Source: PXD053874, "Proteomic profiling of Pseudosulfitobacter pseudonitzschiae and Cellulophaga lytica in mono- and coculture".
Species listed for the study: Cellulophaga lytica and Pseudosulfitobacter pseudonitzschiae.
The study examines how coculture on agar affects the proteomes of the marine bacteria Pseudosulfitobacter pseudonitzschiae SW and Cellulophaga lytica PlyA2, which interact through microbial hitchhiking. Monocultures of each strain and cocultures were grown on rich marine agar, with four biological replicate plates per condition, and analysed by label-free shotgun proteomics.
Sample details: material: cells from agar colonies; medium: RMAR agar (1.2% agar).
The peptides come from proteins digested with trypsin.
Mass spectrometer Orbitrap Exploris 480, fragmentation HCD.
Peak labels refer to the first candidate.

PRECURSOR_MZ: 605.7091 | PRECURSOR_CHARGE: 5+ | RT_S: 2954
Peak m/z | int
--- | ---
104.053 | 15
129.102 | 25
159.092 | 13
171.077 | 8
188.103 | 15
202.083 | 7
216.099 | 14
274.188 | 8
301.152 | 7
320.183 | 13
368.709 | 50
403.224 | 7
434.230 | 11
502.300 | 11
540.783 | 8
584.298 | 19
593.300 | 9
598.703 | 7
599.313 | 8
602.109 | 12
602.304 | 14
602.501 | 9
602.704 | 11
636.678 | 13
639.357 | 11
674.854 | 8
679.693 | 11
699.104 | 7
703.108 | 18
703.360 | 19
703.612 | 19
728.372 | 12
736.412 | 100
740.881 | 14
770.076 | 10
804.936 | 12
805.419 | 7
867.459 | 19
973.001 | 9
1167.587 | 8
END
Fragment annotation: 274.188 (y2); 403.224 (y3); 502.300 (y4); 639.357 (y5); 320.183 (y5++); 736.412 (y6); 368.709 (y6++); 867.459 (y7); 434.230 (y7++); 540.783 (y9++); 1167.587 (y10); 584.298 (y10++); 740.881 (y13++); 804.936 (y14++); 636.678 (y16+++); 679.693 (y17+++); 770.076 (y20+++); 216.099 (b2); 188.103 (a2); 602.109 (prec-H2O^5); 602.304 (prec-NH3^5); 202.083 (internal SN); 301.152 (internal SNV); 104.053 (immonium M); 159.092 (immonium W); 602.501 (prec-NH3^5 M+1); 602.704 (prec-NH3^5 M+2)
ID: NTDEEKSALELWKEALSNVMPHVEVR
Assignment confidence: firm, 99%
Elemental formula: C131H210N36O44S | Theoretical neutral mass: 3023.5022 Da | Share of listed intensity explained: 74% | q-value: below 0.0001 | From protein: Small ribosomal subunit protein uS7 (rpsG, F0REY9) | Order not shown by the fragments: N1-T2, D3-K6, S7-L9, L11-W12, E14-L16, N18-V19, V25-R26